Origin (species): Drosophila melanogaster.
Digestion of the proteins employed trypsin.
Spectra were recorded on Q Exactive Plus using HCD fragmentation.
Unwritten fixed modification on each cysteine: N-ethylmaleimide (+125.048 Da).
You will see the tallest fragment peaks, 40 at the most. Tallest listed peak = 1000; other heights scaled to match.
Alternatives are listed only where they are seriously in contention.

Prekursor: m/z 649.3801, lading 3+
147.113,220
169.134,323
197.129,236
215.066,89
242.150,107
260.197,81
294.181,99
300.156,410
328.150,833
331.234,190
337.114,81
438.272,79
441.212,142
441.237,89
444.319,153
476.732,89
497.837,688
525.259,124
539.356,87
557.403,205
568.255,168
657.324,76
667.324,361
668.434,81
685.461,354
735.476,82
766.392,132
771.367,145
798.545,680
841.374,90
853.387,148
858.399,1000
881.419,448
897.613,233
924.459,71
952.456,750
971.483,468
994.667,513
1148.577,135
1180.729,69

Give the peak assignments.
952.46 = b9, 497.84 = y9^2, 798.55 = y7, 994.67 = y9, 881.42 = b8, 667.32 = b6, 685.46 = y6, 169.13 = int(PV-28), 197.13 = int(PV), 897.61 = y8, 147.11 = y1, 557.40 = y5, 331.23 = y3, 568.26 = b5, 444.32 = y4, 441.21 = b8^2, 1148.58 = b11, 766.39 = b7, 525.26 = b10^2, 242.15 = int(LQ), 476.73 = b9^2, 260.20 = y2, 668.43 = y6-17, 438.27 = int(PVLQ), 924.46 = a9, 1180.73 = y11

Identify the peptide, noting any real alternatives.
* IMHGEVVDAPVLQILAIK (0.99)

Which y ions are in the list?
y1, y2, y3, y4, y5, y6, y7, y8, y9 and y11.

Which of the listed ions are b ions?
b5, b6, b7, b8, b9, b10 and b11.

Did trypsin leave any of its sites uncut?
Zero missed sites.